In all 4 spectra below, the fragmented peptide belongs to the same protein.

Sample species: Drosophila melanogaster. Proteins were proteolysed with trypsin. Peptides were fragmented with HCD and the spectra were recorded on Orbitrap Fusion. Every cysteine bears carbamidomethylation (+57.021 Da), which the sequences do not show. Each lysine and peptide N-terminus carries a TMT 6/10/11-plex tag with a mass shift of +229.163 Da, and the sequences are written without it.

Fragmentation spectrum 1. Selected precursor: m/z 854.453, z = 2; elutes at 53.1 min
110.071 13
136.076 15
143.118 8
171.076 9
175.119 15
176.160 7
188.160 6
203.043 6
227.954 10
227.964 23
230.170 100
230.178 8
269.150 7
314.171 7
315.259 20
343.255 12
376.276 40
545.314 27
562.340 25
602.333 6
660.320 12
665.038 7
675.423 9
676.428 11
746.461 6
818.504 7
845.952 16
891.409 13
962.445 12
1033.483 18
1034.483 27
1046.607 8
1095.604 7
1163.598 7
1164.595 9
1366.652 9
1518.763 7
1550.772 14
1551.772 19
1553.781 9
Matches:
* LSDGCEAAIGEK, firm, 99%
Fragment assignments: 230.17 -> intact tag, 315.26 -> a1, 343.26 -> b1, 376.28 -> y1, 545.31 -> b3, 562.34 -> y3, 602.33 -> b4, 675.42 -> y4, 746.46 -> y5, 891.41 -> b6, 962.45 -> b7, 1033.48 -> b8, 1163.60 -> y9, 1164.60 -> y9 iso1

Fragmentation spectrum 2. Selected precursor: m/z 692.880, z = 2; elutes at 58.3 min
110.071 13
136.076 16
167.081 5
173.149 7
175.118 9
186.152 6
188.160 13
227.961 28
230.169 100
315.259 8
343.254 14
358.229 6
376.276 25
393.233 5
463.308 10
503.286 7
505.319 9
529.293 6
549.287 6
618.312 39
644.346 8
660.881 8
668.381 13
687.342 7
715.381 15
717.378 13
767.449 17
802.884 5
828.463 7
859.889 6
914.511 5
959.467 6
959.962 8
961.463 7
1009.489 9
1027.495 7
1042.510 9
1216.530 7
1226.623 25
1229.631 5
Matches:
* LCDVYEK, firm, 99%
Fragment assignments: 136.08 -> Imm-Y, 230.17 -> intact tag, 315.26 -> a1, 343.25 -> b1, 376.28 -> y1, 503.29 -> b2, 505.32 -> y2, 618.31 -> b3, 668.38 -> y3, 717.38 -> b4, 767.45 -> y4, 1009.49 -> b6, 1042.51 -> y6

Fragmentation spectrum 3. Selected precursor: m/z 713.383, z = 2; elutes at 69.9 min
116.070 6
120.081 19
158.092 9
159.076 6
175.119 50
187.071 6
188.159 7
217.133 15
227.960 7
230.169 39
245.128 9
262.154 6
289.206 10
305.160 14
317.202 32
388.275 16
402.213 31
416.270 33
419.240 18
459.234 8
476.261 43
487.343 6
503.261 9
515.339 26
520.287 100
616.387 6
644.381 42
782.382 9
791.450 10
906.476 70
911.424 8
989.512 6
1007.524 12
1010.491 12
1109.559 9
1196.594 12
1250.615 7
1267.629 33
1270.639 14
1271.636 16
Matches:
* SVVEFDTPFR, firm, 99%
Fragment assignments: 120.08 -> Imm-F, 158.09 -> y1-NH3, 175.12 -> y1, 217.13 -> int PF-CO, 230.17 -> intact tag, 245.13 -> int PF, 289.21 -> a1, 305.16 -> y2-NH3, 317.20 -> b1, 388.28 -> a2, 402.21 -> y3-NH3, 416.27 -> b2, 419.24 -> y3, 487.34 -> a3, 503.26 -> y4-NH3, 515.34 -> b3, 520.29 -> y4, 616.39 -> a4, 644.38 -> b4, 782.38 -> y6, 791.45 -> b5, 906.48 -> b6, 911.42 -> y7, 989.51 -> b7-H2O, 1007.52 -> b7, 1010.49 -> y8, 1109.56 -> y9

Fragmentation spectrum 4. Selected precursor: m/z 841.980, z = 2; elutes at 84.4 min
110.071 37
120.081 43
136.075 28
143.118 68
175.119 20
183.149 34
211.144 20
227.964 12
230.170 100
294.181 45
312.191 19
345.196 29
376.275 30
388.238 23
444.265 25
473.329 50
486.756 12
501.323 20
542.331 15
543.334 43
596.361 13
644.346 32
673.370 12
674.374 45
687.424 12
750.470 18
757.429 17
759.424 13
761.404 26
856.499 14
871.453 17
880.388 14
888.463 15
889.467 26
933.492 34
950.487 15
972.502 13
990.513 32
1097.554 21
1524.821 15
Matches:
* ASLVSMDIFNK, firm, 99%
Fragment assignments: 120.08 -> Imm-F, 230.17 -> intact tag, 376.28 -> y1, 388.24 -> b2, 473.33 -> a3, 501.32 -> b3, 687.42 -> b5, 750.47 -> y4, 933.49 -> b7

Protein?
FACT complex subunit spt16 (dre4, Q8IRG6).

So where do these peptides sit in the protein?
ASLVSMDIFNK (187-197), LSDGCEAAIGEK (218-229), LCDVYEK (323-329), SVVEFDTPFR (799-808).

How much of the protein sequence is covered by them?
Sequence coverage is 4% (40 of 1083 residues).